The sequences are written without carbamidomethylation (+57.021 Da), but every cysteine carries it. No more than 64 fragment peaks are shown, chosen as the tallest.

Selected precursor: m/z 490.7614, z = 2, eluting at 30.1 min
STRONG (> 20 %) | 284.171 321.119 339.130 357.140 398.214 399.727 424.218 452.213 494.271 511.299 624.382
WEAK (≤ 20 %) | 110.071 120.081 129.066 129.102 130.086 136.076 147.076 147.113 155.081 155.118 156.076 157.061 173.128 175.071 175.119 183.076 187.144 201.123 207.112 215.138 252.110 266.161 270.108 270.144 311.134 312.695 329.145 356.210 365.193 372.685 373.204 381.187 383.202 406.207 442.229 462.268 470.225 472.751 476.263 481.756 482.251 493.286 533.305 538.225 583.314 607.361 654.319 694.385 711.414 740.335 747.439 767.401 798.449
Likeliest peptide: (-17.03)-QASSILNHK, probability 0.99
Mods: cyclisation to pyroglutamate on the N-terminus; Elemental formula: C42H69N13O14; Calculated monoisotopic mass: 979.5087 Da; Protein's organism: Homo sapiens; Neutral mass: 979.508 Da
Peak identities:
y1 147.113
y2 284.171
y3 398.214
y4 511.299
y5 624.382
y5++ 312.695
y6 711.414
y6++ 356.210
y7 798.449
y7++ 399.727
b2 183.076
b3 270.108
b4 357.140
b5 470.225
b6 583.314
y1-H2O 129.102
y1-NH3 130.086
y2-H2O 266.161
y3-NH3 381.187
y4-H2O 493.286
y4-NH3 494.271
y5-NH3 607.361
y6-NH3 694.385
b4-H2O 339.130
b5-H2O 452.213
a2 155.081
a4 329.145
a5 442.229
precursor-H2O++ 481.756
precursor-NH3++ 482.251
SS-CO internal 147.076
SS-H2O internal 157.061
SI-CO internal 173.128
SS internal 175.071
SI internal 201.123
NH internal 252.110
LNH internal 365.193
immonium H 110.071

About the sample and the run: Organism(s): Homo sapiens. Digestion was done with trypsin. How were the ions fragmented? By HCD.